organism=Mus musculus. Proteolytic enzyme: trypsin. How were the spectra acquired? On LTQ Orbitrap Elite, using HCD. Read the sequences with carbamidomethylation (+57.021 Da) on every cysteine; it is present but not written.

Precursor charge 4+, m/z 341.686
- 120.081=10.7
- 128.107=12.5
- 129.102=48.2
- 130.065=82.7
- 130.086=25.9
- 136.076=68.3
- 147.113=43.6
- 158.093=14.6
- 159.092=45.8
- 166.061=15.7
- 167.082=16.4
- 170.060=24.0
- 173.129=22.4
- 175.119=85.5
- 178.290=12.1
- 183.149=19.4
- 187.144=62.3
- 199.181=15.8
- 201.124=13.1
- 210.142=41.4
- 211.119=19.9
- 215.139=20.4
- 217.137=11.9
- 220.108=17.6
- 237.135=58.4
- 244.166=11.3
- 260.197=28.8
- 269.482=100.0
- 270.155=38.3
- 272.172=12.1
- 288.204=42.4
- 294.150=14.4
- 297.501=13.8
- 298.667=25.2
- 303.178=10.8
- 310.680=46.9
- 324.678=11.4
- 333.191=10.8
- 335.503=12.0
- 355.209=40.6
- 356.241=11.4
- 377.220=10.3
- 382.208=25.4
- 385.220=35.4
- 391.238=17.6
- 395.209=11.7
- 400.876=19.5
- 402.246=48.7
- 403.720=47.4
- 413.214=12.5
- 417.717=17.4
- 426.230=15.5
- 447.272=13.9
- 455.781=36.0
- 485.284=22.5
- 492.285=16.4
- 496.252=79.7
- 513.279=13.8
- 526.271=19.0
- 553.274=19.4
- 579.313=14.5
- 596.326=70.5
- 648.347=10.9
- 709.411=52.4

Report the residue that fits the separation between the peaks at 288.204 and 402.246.
The gap amounts to 114.042; the matching residue is asparagine (N) at residue mass 114.043.

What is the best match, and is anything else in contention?
ARKEYWQNLR
Reliability: very strong, 99%
Next best: nothing close

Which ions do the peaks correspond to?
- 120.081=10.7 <unassigned>
- 128.107=12.5 <unassigned>
- 129.102=48.2 <unassigned>
- 130.065=82.7 <unassigned>
- 130.086=25.9 <unassigned>
- 136.076=68.3 <immonium Y>
- 147.113=43.6 <unassigned>
- 158.093=14.6 <y1-NH3>
- 159.092=45.8 <immonium W>
- 166.061=15.7 <unassigned>
- 167.082=16.4 <unassigned>
- 170.060=24.0 <unassigned>
- 173.129=22.4 <unassigned>
- 175.119=85.5 <y1>
- 178.290=12.1 <unassigned>
- 183.149=19.4 <unassigned>
- 187.144=62.3 <unassigned>
- 199.181=15.8 <unassigned>
- 201.124=13.1 <unassigned>
- 210.142=41.4 <unassigned>
- 211.119=19.9 <b2-NH3>
- 215.139=20.4 <unassigned>
- 217.137=11.9 <unassigned>
- 220.108=17.6 <unassigned>
- 237.135=58.4 <unassigned>
- 244.166=11.3 <unassigned>
- 260.197=28.8 <unassigned>
- 269.482=100.0 <unassigned>
- 270.155=38.3 <unassigned>
- 272.172=12.1 <unassigned>
- 288.204=42.4 <y2>
- 294.150=14.4 <unassigned>
- 297.501=13.8 <unassigned>
- 298.667=25.2 <unassigned>
- 303.178=10.8 <unassigned>
- 310.680=46.9 <unassigned>
- 324.678=11.4 <b5²⁺>
- 333.191=10.8 <unassigned>
- 335.503=12.0 <unassigned>
- 355.209=40.6 <unassigned>
- 356.241=11.4 <b3>
- 377.220=10.3 <unassigned>
- 382.208=25.4 <unassigned>
- 385.220=35.4 <y3-NH3>
- 391.238=17.6 <unassigned>
- 395.209=11.7 <unassigned>
- 400.876=19.5 <unassigned>
- 402.246=48.7 <y3>
- 403.720=47.4 <unassigned>
- 413.214=12.5 <unassigned>
- 417.717=17.4 <b6²⁺>
- 426.230=15.5 <unassigned>
- 447.272=13.9 <unassigned>
- 455.781=36.0 <unassigned>
- 485.284=22.5 <b4>
- 492.285=16.4 <unassigned>
- 496.252=79.7 <unassigned>
- 513.279=13.8 <y4-NH3>
- 526.271=19.0 <unassigned>
- 553.274=19.4 <unassigned>
- 579.313=14.5 <unassigned>
- 596.326=70.5 <unassigned>
- 648.347=10.9 <b5>
- 709.411=52.4 <unassigned>

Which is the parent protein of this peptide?
Betaine--homocysteine S-methyltransferase 1 (Bhmt, O35490), residues 347 to 356.